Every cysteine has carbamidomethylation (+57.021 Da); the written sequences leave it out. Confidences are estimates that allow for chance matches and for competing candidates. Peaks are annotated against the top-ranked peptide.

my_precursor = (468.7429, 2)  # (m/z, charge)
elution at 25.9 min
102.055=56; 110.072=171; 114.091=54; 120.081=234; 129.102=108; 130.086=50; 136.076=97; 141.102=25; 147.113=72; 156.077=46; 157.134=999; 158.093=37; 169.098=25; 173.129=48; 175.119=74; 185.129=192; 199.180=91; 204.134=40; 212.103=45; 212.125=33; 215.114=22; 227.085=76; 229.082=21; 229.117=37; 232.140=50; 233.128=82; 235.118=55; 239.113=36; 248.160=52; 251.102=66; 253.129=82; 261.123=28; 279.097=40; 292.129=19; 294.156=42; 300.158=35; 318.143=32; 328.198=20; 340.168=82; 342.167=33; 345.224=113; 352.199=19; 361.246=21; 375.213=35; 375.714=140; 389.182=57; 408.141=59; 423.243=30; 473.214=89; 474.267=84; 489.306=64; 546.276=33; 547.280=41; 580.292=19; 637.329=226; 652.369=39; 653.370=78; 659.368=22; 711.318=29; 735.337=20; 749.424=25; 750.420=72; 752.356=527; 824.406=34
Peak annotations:
- 102.06: immonium E
- 136.08: immonium Y
- 157.13: a2
- 158.09: y1-17
- 175.12: y1
- 185.13: b2
- 215.11: y2-17
- 229.12: internal ID
- 232.14: y2
- 251.10: internal DY-28
- 279.10: internal DY
- 300.16: b3
- 328.20: y3-17
- 345.22: y3
- 408.14: internal DYE
- 474.27: y4
- 637.33: y5
- 735.34: y6-17
- 752.36: y6
Leading candidate: AIDYEIGR (confident, 99%)
Modifications: none | Theoretical neutral mass: 935.4712 Da | Error: +0.0 ppm | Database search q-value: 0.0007
Likely interfering peptide: AIPYGAITK, 2+, precursor 467.27. Ions: y1 147.11, y2 248.16, y3 361.25, y5 489.31, y6 652.37, y7 749.42

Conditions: The digest was prepared with trypsin. Spectra from Q Exactive HF, fragmentation method HCD.